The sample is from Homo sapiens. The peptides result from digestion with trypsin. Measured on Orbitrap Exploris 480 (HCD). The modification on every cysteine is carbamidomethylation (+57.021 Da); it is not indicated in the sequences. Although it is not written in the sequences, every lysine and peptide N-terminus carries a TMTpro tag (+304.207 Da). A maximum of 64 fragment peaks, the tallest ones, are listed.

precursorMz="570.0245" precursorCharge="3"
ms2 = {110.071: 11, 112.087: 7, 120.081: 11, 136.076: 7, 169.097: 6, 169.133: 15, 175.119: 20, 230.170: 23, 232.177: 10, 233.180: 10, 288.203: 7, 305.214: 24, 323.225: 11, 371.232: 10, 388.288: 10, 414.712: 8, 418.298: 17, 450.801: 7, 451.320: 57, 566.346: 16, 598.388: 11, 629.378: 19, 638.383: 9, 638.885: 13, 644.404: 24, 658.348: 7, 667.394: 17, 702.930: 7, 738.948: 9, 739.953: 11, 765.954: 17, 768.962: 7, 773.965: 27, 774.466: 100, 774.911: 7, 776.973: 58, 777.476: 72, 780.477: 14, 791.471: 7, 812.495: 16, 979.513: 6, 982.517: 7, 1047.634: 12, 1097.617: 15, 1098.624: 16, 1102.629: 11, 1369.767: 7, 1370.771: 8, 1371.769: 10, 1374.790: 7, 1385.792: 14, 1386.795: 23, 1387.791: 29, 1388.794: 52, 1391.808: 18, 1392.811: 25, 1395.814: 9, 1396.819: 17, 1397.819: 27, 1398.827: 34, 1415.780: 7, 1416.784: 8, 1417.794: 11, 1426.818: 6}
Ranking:
1. LSRPAVITDK (0.99)
Modified residues: only the fixed ones
Chemical formula: C64[13C]14H136N16[15N]4O21
Explained intensity: 21%
Bonds covered: 6 of 9
Taxon: Homo sapiens
Order taken from the database: S2-R3, P4-V6
What each peak is:
y1: 451.320
y2: 566.346
y3: 667.394
y4: 780.477
y7: 1047.634
b1: 418.298
b9²⁺: 629.378
b3-NH3: 644.404
b4-NH3²⁺: 371.232
b5-NH3: 812.495
immonium R-NH3: 112.087
intact tag: 305.214